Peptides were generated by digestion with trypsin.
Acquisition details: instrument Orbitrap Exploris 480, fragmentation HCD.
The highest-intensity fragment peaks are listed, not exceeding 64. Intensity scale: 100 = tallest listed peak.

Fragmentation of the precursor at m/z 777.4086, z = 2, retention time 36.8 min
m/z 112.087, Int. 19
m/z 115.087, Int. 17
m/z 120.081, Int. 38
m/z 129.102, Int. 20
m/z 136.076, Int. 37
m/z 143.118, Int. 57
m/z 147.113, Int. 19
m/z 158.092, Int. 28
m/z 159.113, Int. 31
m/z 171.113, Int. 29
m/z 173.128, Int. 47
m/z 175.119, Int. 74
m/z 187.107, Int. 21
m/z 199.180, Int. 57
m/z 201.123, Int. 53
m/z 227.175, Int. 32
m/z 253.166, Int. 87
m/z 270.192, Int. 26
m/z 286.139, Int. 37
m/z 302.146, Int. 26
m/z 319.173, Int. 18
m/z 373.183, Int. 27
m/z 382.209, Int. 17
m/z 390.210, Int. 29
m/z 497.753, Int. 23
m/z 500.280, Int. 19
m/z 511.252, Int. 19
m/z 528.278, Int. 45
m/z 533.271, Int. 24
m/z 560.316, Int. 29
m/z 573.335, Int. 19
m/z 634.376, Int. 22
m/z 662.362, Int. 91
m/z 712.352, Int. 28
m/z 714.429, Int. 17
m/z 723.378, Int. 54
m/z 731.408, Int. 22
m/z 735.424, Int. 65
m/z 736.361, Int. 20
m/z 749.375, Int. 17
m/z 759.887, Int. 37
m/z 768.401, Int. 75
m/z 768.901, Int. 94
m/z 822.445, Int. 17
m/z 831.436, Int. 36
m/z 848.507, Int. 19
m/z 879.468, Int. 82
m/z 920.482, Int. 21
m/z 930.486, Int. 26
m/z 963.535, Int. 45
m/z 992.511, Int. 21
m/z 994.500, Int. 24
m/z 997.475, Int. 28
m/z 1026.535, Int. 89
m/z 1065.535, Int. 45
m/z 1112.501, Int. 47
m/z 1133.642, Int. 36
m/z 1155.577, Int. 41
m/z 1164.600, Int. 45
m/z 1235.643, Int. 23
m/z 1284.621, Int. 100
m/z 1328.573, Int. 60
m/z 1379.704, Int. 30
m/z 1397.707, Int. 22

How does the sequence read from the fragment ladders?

The neutral mass is 1552.803 Da for the 2+ precursor at m/z 777.4086.

y series from the C-terminal end, starting value H2O + H+ (19.018):
y1 175.119: +156.101 = R
y3 319.173: +144.054 = a gap that fits G + S (order open)
y4 390.210: +71.037 = A
y6 560.316: +170.106 = a gap that fits A + V, or G + L/I (order open)
y7 723.378: +163.062 = Y
y8 822.445: +99.067 = V
y9 879.468: +57.023 = G
y10 1026.535: +147.067 = F
y11 1155.577: +129.042 = E
y12 1284.621: +129.044 = E
Remaining mass between the last y ion and MH+: 269.19 = a gap that fits L/I + R (order open)

b fragments, read from the N-terminus, starting with one proton (1.007):
b2 270.192: +269.185 = a gap that fits L/I + R (order open)
b4 528.278: +258.086 = a gap consistent with E + E
b 831.436: +303.158 = a gap that fits F + R (order open)
b 994.500: +163.064 = Y
b 1065.535: +71.035 = A
b 1164.600: +99.065 = V
b 1235.643: +71.043 = A
b 1379.704: +144.061 = a gap that fits G + S (order open)
MH+ minus water minus the last b ion: 156.10 = R

Combined: (269.185 Da)EEFGVYAVA(144.061 Da)R. These steps give only the mass of each gap.

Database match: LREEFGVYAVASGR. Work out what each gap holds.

The gap of 269.185 is LR, calculated 269.185.
The gap of 144.061 is SG, calculated 144.053.
Calculated mass 1552.800 Da; observed 1552.803 Da.

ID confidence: confident, 99%
Matched peaks: 1284.621 -> y12+ | 768.901 -> p-NH3++ | 1026.535 -> y10+ | 253.166 -> b2-NH3+ | 879.468 -> y9+ | 768.401 -> p-H2O++ | 175.119 -> y1+ | 143.118 -> int. AV-CO | 723.378 -> y7+ | 1065.535 -> b9+ | 1164.600 -> b10+ | 528.278 -> b4+ | 1155.577 -> y11+ | 120.081 -> immonium F | 136.076 -> immonium Y | 831.436 -> b7+ | 1379.704 -> b13+ | 171.113 -> int. AV | 390.210 -> y4+ | 560.316 -> y6+ | 158.092 -> y1-NH3+ | 712.352 -> y13-NH3++ | 373.183 -> y4-NH3+ | 302.146 -> y3-NH3+ | 270.192 -> b2+ | 533.271 -> b9++ | 994.500 -> b8+ | 1235.643 -> b11+ | 497.753 -> b8++ | 500.280 -> a4+ | 112.087 -> immonium R-NH3 | 511.252 -> b4-NH3+ | 319.173 -> y3+ | 382.209 -> b3-NH3+ | 822.445 -> y8+